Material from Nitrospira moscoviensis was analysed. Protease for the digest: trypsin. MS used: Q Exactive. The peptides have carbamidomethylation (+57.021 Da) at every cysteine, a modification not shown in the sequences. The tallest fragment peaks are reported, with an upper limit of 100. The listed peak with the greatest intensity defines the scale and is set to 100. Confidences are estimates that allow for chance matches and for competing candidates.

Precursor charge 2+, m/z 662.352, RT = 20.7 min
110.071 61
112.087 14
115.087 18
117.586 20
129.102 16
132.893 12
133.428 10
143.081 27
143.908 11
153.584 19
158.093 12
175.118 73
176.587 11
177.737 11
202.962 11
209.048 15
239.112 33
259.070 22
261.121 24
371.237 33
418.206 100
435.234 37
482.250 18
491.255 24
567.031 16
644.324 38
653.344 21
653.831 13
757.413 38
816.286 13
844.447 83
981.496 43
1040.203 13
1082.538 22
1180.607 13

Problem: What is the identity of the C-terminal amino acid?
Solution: Arginine, i.e. R.

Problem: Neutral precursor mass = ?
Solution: In daltons, 1322.689, from (m/z − 1.00728) × 2.

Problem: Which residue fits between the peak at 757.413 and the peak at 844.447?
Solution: The residue matching the gap of 87.034 is serine (S), residue mass 87.032.

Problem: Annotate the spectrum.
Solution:
y1	175.118
y3	371.237
y6	644.324
y7	757.413
y8	844.447
y9	981.496
y9++	491.255
y10	1082.538
b2	143.081
y1-NH3	158.093
y9-H2O++	482.250
a2	115.087
prec-H2O++	653.344
prec-NH3++	653.831
int. TH	239.112
imm(H)	110.071
imm(R-NH3)	112.087

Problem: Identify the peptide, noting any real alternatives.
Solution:
  AAVTHSLGSEPVR, 0.99